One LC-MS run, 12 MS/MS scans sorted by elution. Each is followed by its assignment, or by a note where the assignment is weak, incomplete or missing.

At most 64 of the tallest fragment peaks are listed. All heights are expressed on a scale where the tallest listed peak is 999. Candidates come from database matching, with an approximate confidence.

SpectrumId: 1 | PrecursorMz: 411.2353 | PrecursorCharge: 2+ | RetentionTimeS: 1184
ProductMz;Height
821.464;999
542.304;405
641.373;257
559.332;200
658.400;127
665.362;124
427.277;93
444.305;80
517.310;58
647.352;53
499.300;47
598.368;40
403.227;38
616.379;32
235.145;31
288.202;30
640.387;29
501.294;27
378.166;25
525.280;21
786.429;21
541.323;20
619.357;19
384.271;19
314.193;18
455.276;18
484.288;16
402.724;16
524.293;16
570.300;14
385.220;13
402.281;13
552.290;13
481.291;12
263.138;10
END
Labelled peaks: none
Match: unknown
Measured neutral mass: 820.456 Da

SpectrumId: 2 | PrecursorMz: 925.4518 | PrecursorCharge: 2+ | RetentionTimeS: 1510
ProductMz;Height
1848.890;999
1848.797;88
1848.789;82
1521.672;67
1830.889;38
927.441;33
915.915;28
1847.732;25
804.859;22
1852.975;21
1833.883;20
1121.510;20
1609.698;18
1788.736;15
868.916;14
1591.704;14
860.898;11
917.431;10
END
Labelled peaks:
* 804.859 = y16++
* 868.916 = y17++
* 1121.510 = y11
* 1521.672 = y15
* 1591.704 = y16-NH3
Match: LKSPATMGADC[Carbamidomethyl]AVGTSQR
Match confidence: 60%
Could also be: other - 40%
Measured neutral mass: 1848.889 Da

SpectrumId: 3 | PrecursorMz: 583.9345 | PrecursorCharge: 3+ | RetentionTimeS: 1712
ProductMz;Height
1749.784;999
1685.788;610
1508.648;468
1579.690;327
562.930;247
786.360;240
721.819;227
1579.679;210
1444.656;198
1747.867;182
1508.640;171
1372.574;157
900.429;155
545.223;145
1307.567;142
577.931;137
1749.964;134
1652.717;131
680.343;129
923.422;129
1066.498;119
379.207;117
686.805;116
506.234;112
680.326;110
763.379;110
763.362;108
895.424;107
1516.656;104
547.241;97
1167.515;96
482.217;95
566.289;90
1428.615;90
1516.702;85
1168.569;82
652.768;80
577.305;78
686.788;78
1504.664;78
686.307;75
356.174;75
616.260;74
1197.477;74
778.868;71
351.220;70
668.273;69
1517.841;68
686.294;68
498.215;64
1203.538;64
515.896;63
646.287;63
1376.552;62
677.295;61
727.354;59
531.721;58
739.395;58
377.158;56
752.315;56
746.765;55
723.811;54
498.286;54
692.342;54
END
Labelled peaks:
* 379.207 = b4
* 547.241 = y9++
* 566.289 = y5
* 577.931 = prec-H2O+++
* 677.295 = y11-H2O++
* 686.294 = y11++
* 786.360 = b7
* 895.424 = a8
* 900.429 = y8-CH4SO
* 923.422 = b8
* 1508.640 = y12
* 1579.679 = y13
* 1749.784 = prec
Match: GLAHFMEHM[Oxidation]NFNGTK
Match confidence: 99%
Intensity explained: 30%
Measured neutral mass: 1748.782 Da

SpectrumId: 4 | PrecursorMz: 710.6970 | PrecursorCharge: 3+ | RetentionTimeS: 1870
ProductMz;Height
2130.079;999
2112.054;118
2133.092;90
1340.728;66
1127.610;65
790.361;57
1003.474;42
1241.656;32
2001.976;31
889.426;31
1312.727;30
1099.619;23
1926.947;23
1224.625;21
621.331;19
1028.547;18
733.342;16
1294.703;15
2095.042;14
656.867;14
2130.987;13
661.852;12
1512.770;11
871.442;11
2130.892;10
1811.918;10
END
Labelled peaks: none
Match: not identified
Measured neutral mass: 2129.069 Da
Part of the spectrum fits: KPSPDKEVFVNVGDEVANGK [z=3] - b9 1028.547, b10 1127.610, b11 1241.656, b12 1340.728, b14 1512.770, b17 1811.918

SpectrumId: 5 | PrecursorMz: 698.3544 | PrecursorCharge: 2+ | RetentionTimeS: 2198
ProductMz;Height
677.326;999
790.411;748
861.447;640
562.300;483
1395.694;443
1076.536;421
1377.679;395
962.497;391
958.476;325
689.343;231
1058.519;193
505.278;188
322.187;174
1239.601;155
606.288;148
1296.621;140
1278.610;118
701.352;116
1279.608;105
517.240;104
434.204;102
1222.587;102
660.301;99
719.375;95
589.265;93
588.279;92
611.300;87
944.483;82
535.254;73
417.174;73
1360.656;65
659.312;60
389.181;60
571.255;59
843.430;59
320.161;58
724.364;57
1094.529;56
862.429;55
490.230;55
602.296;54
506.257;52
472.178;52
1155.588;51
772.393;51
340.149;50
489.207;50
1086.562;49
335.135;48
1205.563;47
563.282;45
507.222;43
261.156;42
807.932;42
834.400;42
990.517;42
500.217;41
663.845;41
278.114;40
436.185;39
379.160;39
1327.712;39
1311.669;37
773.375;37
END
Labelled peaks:
* 261.156 = y2
* 320.161 = b3
* 335.135 = internal GYN
* 379.160 = internal YNT
* 417.174 = b4-NH3
* 434.204 = b4
* 436.185 = internal GYNT
* 505.278 = y4
* 517.240 = b5-H2O
* 535.254 = b5
* 562.300 = y5
* 588.279 = b6-H2O
* 589.265 = b6-NH3
* 606.288 = b6
* 611.300 = y11-NH3++
* 659.312 = y6-NH3
* 689.343 = prec-NH3++
* 719.375 = b7
* 843.430 = y8-NH3
* 944.483 = y9-NH3
* 1278.610 = y12-NH3
* 1279.608 = y12-NH3 isotope
Match: VGYNTAINGPFNK picked at isotope +1
Match confidence: 90%
Intensity explained: 27%
Measured neutral mass: 1394.694 Da (M+1 peak)

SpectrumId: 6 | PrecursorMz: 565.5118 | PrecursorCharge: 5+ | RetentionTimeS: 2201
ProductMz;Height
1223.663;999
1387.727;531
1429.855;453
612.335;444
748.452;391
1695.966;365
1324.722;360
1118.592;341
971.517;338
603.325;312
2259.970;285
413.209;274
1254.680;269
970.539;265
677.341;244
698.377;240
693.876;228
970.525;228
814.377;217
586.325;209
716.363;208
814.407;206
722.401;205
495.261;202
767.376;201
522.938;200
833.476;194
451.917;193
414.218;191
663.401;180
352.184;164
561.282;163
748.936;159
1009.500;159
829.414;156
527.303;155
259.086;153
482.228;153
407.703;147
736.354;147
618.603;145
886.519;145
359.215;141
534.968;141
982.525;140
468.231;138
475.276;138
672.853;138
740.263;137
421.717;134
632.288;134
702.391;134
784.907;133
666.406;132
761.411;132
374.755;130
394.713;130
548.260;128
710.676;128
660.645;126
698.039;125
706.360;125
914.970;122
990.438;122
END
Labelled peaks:
* 359.215 = internal VMK
* 413.209 = y3
* 414.218 = b7-NH3++
* 586.325 = b10++
* 603.325 = y11-H2O++
* 612.335 = y11++
* 693.876 = b12++
* 716.363 = b6
* 833.476 = y7
* 970.525 = y8
* 1223.663 = y11
* 1254.680 = b11-H2O
* 1324.722 = y12
Match: KEEVVMKLDVTNLTPGVHAVHIHEK
Match confidence: 90%
Intensity explained: 30%
Measured neutral mass: 2822.523 Da

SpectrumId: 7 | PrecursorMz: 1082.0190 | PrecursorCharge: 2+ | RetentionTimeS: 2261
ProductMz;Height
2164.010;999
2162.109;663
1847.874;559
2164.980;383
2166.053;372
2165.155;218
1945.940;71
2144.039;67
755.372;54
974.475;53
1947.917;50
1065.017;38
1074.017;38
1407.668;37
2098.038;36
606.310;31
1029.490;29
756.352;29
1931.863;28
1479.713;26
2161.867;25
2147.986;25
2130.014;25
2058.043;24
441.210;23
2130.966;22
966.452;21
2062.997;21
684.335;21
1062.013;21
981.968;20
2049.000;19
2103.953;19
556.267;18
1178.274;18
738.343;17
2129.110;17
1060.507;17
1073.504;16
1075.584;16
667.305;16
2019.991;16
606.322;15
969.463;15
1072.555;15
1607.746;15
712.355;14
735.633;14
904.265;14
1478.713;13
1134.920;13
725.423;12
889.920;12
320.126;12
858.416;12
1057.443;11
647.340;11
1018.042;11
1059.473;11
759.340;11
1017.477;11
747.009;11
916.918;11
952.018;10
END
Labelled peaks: none
Match: no peptide assigned
Measured neutral mass: 2162.023 Da

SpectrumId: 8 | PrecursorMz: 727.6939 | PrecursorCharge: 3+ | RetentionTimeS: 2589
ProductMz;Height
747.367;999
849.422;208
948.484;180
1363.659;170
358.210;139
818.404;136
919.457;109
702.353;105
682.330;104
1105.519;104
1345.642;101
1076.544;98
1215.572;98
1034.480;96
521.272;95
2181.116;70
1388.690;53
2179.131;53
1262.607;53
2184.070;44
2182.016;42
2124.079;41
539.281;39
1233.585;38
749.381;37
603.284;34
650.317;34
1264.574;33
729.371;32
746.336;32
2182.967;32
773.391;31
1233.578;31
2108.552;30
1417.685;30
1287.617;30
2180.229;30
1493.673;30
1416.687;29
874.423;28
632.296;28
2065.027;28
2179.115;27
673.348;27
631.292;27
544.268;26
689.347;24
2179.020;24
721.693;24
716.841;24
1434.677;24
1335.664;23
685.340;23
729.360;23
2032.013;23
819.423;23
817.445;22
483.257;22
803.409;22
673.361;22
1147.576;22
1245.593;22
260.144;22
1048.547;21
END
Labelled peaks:
* 260.144 = b2
* 358.210 = y4
* 521.272 = y5
* 603.284 = b5
* 632.296 = y6-H2O
* 650.317 = y6
* 682.330 = b12++
* 702.353 = b6
* 721.693 = prec-H2O+++
* 729.360 = y7-H2O
* 747.367 = y7
* 818.404 = y8
* 849.422 = b7
* 919.457 = y9
* 948.484 = b8
* 1034.480 = y10
* 1048.547 = a9
* 1076.544 = b9
* 1105.519 = y11
* 1147.576 = b10
* 1215.572 = y12-H2O
* 1233.578 = y12
* 1245.593 = b11-NH3
* 1262.607 = b11
* 1335.664 = a12
* 1345.642 = b12-H2O
* 1363.659 = b12
* 1416.687 = b13-H2O
* 1417.685 = b13-NH3
* 1434.677 = b13
* 2032.013 = y19-H2O
Match: MKLDDVFVQADTAPEYPGGK
Match confidence: 99%
Intensity explained: 75%
Measured neutral mass: 2180.060 Da

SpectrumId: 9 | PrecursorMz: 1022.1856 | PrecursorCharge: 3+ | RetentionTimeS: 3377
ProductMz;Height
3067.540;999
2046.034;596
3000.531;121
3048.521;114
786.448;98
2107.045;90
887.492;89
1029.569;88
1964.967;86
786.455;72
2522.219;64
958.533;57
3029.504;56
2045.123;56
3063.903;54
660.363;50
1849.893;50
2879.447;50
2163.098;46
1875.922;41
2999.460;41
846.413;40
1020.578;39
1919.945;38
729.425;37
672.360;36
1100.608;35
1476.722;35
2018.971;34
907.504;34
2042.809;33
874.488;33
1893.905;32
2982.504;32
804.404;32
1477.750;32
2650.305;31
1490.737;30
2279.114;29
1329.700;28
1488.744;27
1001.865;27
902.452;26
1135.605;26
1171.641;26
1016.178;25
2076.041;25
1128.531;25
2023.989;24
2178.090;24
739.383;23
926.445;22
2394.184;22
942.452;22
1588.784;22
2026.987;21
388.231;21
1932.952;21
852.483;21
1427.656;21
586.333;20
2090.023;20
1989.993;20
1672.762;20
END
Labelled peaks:
* 660.363 = y5
* 672.360 = b6
* 874.488 = y7
* 902.452 = b8
* 1016.178 = prec-H2O+++
* 1329.700 = b12
* 1476.722 = b13
* 1588.784 = y13
* 1849.893 = y15
* 1932.952 = b17
* 2076.041 = y17
* 2163.098 = y18
* 2522.219 = y21
* 2650.305 = y22
Match: SVLDKETESLLNM[Oxidation]VDLEEETIEEVKR
Match confidence: 90%
Intensity explained: 12%
Measured neutral mass: 3063.535 Da

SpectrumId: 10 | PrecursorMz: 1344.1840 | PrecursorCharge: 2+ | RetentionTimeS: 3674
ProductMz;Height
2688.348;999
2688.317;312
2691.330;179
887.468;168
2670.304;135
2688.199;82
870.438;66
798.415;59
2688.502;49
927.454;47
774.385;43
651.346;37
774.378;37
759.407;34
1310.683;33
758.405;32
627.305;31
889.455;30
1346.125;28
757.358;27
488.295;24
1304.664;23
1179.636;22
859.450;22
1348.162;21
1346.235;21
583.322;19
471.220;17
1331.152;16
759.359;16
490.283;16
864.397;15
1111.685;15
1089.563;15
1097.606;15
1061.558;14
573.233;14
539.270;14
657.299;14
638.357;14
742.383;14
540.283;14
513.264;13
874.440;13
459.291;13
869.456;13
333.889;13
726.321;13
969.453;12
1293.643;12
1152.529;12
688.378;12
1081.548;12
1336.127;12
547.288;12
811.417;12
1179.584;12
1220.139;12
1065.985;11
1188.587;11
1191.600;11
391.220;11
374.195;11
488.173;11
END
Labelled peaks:
* 513.264 = b5
* 627.305 = b6
* 651.346 = y6
* 757.358 = b7-NH3
* 774.378 = b7
* 798.415 = y7
* 869.456 = b8-H2O
* 870.438 = b8-NH3
* 887.468 = b8
* 927.454 = y8
* 1097.606 = b10
* 1179.584 = y21-NH3++
Match: IAQAENFLPINGTDYIEFYVGNAK
Match confidence: 90%
Intensity explained: 17%
Measured neutral mass: 2686.353 Da

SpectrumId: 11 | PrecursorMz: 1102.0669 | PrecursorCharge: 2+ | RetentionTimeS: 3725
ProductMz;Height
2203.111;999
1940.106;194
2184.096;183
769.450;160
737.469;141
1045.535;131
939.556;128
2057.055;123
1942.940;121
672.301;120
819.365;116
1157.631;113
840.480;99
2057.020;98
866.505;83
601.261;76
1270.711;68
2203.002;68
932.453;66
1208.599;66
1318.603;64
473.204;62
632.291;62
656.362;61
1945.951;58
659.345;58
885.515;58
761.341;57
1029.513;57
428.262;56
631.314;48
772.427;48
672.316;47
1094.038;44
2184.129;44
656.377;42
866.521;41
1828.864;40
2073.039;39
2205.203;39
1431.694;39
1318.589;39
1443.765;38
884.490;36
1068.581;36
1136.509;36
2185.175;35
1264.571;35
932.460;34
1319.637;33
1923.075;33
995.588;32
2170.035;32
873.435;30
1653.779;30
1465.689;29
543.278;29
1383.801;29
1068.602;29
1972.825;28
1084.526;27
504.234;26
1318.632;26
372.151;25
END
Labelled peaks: none
Match: no reliable match
Measured neutral mass: 2202.119 Da

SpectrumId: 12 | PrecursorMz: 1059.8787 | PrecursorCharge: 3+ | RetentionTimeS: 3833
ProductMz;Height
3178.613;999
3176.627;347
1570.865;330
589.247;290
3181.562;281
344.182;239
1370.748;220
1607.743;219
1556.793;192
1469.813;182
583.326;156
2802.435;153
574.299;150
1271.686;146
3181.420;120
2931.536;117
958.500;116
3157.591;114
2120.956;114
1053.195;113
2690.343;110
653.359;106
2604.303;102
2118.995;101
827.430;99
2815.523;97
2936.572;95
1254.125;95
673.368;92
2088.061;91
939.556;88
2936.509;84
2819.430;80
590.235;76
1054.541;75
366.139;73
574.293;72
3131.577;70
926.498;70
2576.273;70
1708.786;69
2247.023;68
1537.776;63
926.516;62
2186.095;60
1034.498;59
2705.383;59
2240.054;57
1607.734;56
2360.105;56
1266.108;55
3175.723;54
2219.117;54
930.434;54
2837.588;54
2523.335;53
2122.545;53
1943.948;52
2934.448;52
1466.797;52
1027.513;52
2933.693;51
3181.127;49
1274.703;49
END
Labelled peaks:
* 574.293 = y5
* 673.368 = y6
* 958.500 = y9
* 1271.686 = b11
* 1370.748 = b12
* 1469.813 = b13
* 1570.865 = b14
* 1607.734 = y14
* 1708.786 = y15
* 2604.303 = b23
Match: AVIMEPIM[Oxidation]KLEVVTPEEYMGDIVGDLNR
Match confidence: 50%
Could also be: AVIM[Oxidation]EPIMKLEVVTPEEYMGDIVGDLNR - 40%
Too few site-determining ions to place the modification firmly.
Measured neutral mass: 3176.614 Da

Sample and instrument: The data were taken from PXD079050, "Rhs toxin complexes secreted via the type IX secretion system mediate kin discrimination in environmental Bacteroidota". The sample analysed here came from Chryseobacterium nematophagum. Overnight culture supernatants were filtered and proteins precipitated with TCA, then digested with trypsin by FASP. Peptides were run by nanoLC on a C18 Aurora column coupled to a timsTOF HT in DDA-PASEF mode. Recorded for this sample: material: culture supernatant (secreted proteins); time: overnight culture; extract: TCA precipitation. Peptides were generated by digestion with trypsin. The peptides were measured on timsTOF HT.